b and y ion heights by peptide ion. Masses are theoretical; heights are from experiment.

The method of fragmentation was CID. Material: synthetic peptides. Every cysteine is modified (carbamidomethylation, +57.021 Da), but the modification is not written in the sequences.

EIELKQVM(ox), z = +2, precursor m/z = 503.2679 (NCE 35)
mz=166.053, I=20, assignment=y1
mz=243.134, I=51, assignment=b2
mz=261.141, I=1, assignment=y4++
mz=265.122, I=6, assignment=y2
mz=371.211, I=2, assignment=b6++
mz=372.177, I=18, assignment=b3
mz=382.205, I=5, assignment=y6++
mz=393.180, I=4, assignment=y3
mz=420.745, I=4, assignment=b7++
mz=438.747, I=6, assignment=y7++
mz=485.261, I=38, assignment=b4
mz=521.275, I=27, assignment=y4
mz=613.356, I=3, assignment=b5
mz=634.359, I=25, assignment=y5
mz=741.414, I=6, assignment=b6
mz=763.402, I=100, assignment=y6
mz=840.483, I=48, assignment=b7

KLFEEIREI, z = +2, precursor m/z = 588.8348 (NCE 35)
mz=242.186, I=7, assignment=b2
mz=261.145, I=1, assignment=y2
mz=389.255, I=5, assignment=b3
mz=417.246, I=13, assignment=y3
mz=458.766, I=8, assignment=b7++
mz=468.245, I=2, assignment=y7++
mz=518.297, I=5, assignment=b4
mz=523.287, I=22, assignment=b8++
mz=524.787, I=2, assignment=y8++
mz=530.330, I=33, assignment=y4
mz=647.340, I=9, assignment=b5
mz=659.372, I=24, assignment=y5
mz=760.424, I=5, assignment=b6
mz=788.415, I=31, assignment=y6
mz=916.525, I=3, assignment=b7
mz=935.483, I=100, assignment=y7
mz=1048.567, I=49, assignment=y8

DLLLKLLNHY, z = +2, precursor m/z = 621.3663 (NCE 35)
mz=229.118, I=50, assignment=b2
mz=319.140, I=28, assignment=y2
mz=330.179, I=2, assignment=y5++
mz=342.202, I=94, assignment=b3
mz=394.227, I=8, assignment=y6++
mz=433.183, I=44, assignment=y3
mz=450.769, I=18, assignment=y7++
mz=455.286, I=36, assignment=b4
mz=507.311, I=84, assignment=y8++
mz=530.829, I=100, assignment=b9++
mz=546.267, I=48, assignment=y4
mz=563.853, I=100, assignment=y9++
mz=583.381, I=8, assignment=b5
mz=659.351, I=78, assignment=y5
mz=696.465, I=28, assignment=b6
mz=787.446, I=82, assignment=y6
mz=809.549, I=44, assignment=b7
mz=900.530, I=68, assignment=y7
mz=923.592, I=40, assignment=b8
mz=1013.614, I=16, assignment=y8
mz=1060.651, I=8, assignment=b9

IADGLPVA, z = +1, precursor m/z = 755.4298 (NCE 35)
mz=286.176, I=80, assignment=y3
mz=300.155, I=2, assignment=b3
mz=357.177, I=18, assignment=b4
mz=399.260, I=11, assignment=y4
mz=456.282, I=2, assignment=y5
mz=470.261, I=66, assignment=b5
mz=567.314, I=8, assignment=b6
mz=571.309, I=11, assignment=y6
mz=642.346, I=100, assignment=y7
mz=666.382, I=71, assignment=b7

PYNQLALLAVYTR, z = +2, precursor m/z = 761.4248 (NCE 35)
mz=261.123, I=7, assignment=b2
mz=276.167, I=4, assignment=y2
mz=375.166, I=16, assignment=b3
mz=418.255, I=2, assignment=y7++
mz=439.230, I=38, assignment=y3
mz=503.225, I=20, assignment=b4
mz=538.298, I=40, assignment=y4
mz=609.336, I=72, assignment=y5
mz=616.309, I=32, assignment=b5
mz=631.367, I=2, assignment=y11++
mz=687.346, I=21, assignment=b6
mz=722.420, I=55, assignment=y6
mz=800.430, I=21, assignment=b7
mz=835.504, I=57, assignment=y7
mz=906.541, I=100, assignment=y8
mz=913.514, I=25, assignment=b8
mz=984.551, I=22, assignment=b9
mz=1019.625, I=36, assignment=y9
mz=1083.620, I=21, assignment=b10
mz=1147.683, I=14, assignment=y10
mz=1246.683, I=5, assignment=b11
mz=1261.726, I=33, assignment=y11
mz=1347.731, I=2, assignment=b12
mz=1424.790, I=1, assignment=y12

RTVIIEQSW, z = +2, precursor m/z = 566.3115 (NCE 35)
mz=205.097, I=33, assignment=y1
mz=258.156, I=4, assignment=b2
mz=292.129, I=47, assignment=y2
mz=357.224, I=11, assignment=b3
mz=420.188, I=20, assignment=y3
mz=420.751, I=4, assignment=b7++
mz=464.267, I=33, assignment=b8++
mz=470.309, I=37, assignment=b4
mz=549.230, I=77, assignment=y4
mz=583.393, I=100, assignment=b5
mz=662.314, I=27, assignment=y5
mz=712.435, I=35, assignment=b6
mz=775.398, I=9, assignment=y6
mz=840.494, I=66, assignment=b7
mz=874.467, I=3, assignment=y7
mz=927.526, I=77, assignment=b8

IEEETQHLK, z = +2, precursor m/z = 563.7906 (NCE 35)
mz=243.134, I=31, assignment=b2
mz=260.197, I=7, assignment=y2
mz=372.177, I=6, assignment=b3
mz=397.256, I=10, assignment=y3
mz=434.196, I=29, assignment=b7++
mz=442.727, I=30, assignment=y7++
mz=490.738, I=1, assignment=b8++
mz=501.219, I=5, assignment=b4
mz=507.249, I=22, assignment=y8++
mz=525.314, I=8, assignment=y4
mz=602.267, I=1, assignment=b5
mz=626.362, I=25, assignment=y5
mz=730.325, I=2, assignment=b6
mz=755.405, I=27, assignment=y6
mz=867.384, I=16, assignment=b7
mz=884.447, I=100, assignment=y7
mz=980.468, I=17, assignment=b8
mz=1013.490, I=12, assignment=y8

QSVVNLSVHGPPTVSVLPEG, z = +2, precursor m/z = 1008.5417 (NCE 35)
mz=302.135, I=29, assignment=y3
mz=414.235, I=1, assignment=b4
mz=415.219, I=17, assignment=y4
mz=511.275, I=2, assignment=b10++
mz=514.287, I=1, assignment=y5
mz=601.319, I=10, assignment=y6
mz=641.362, I=3, assignment=b6
mz=658.852, I=2, assignment=b13++
mz=700.388, I=5, assignment=y7
mz=708.386, I=3, assignment=b14++
mz=728.394, I=3, assignment=b7
mz=751.902, I=4, assignment=b15++
mz=801.435, I=8, assignment=y8
mz=801.928, I=4, assignment=y16++
mz=827.462, I=2, assignment=b8
mz=851.462, I=3, assignment=y17++
mz=857.978, I=52, assignment=b17++
mz=898.488, I=3, assignment=y9
mz=906.504, I=9, assignment=b18++
mz=944.512, I=3, assignment=y19++
mz=964.521, I=8, assignment=b9
mz=971.026, I=21, assignment=b19++
mz=995.541, I=2, assignment=y10
mz=1021.543, I=3, assignment=b10
mz=1052.562, I=6, assignment=y11
mz=1118.595, I=1, assignment=b11
mz=1189.621, I=11, assignment=y12
mz=1288.690, I=5, assignment=y13
mz=1316.696, I=5, assignment=b13
mz=1375.722, I=17, assignment=y14
mz=1415.764, I=40, assignment=b14
mz=1488.806, I=2, assignment=y15
mz=1502.796, I=4, assignment=b15
mz=1601.865, I=24, assignment=b16
mz=1602.849, I=20, assignment=y16
mz=1701.917, I=3, assignment=y17
mz=1714.949, I=100, assignment=b17

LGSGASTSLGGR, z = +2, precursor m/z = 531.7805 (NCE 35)
mz=171.113, I=5, assignment=b2
mz=175.119, I=4, assignment=y1
mz=232.140, I=6, assignment=y2
mz=258.145, I=9, assignment=b3
mz=289.162, I=30, assignment=y3
mz=315.166, I=2, assignment=b4
mz=339.182, I=2, assignment=y7++
mz=386.203, I=34, assignment=b5
mz=402.246, I=19, assignment=y4
mz=403.212, I=7, assignment=y9++
mz=446.728, I=37, assignment=y10++
mz=473.235, I=9, assignment=b6
mz=475.239, I=24, assignment=y11++
mz=489.278, I=45, assignment=y5
mz=574.283, I=6, assignment=b7
mz=590.326, I=45, assignment=y6
mz=661.315, I=4, assignment=b8
mz=677.358, I=100, assignment=y7
mz=748.395, I=19, assignment=y8
mz=774.399, I=14, assignment=b9
mz=805.416, I=21, assignment=y9
mz=831.421, I=2, assignment=b10
mz=888.442, I=2, assignment=b11
mz=892.448, I=14, assignment=y10
mz=949.470, I=9, assignment=y11

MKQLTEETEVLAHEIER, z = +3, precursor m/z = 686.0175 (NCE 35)
mz=260.143, I=7, assignment=b2
mz=342.177, I=5, assignment=y5++
mz=377.696, I=2, assignment=y6++
mz=388.201, I=9, assignment=b3
mz=417.246, I=6, assignment=y3
mz=434.238, I=3, assignment=y7++
mz=483.772, I=6, assignment=y8++
mz=501.285, I=5, assignment=b4
mz=545.758, I=1, assignment=b9++
mz=546.288, I=10, assignment=y4
mz=548.293, I=2, assignment=y9++
mz=595.292, I=4, assignment=b10++
mz=598.817, I=4, assignment=y10++
mz=602.333, I=3, assignment=b5
mz=651.834, I=6, assignment=b11++
mz=663.338, I=8, assignment=y11++
mz=727.860, I=5, assignment=y12++
mz=731.376, I=2, assignment=b6
mz=754.384, I=17, assignment=y6
mz=755.882, I=8, assignment=b13++
mz=778.384, I=39, assignment=y13++
mz=820.403, I=3, assignment=b14++
mz=834.926, I=59, assignment=y14++
mz=860.418, I=2, assignment=b7
mz=867.468, I=14, assignment=y7
mz=898.955, I=100, assignment=y15++
mz=941.467, I=7, assignment=b16++
mz=963.002, I=14, assignment=y16++
mz=966.537, I=5, assignment=y8
mz=1090.509, I=3, assignment=b9
mz=1095.579, I=2, assignment=y9
mz=1189.577, I=2, assignment=b10
mz=1196.627, I=2, assignment=y10
mz=1373.698, I=1, assignment=b12

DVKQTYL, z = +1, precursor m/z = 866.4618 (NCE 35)
mz=295.165, I=3, assignment=y2
mz=343.198, I=5, assignment=b3
mz=471.256, I=76, assignment=b4
mz=524.271, I=18, assignment=y4
mz=572.304, I=33, assignment=b5
mz=652.366, I=49, assignment=y5
mz=735.367, I=100, assignment=b6
mz=751.435, I=52, assignment=y6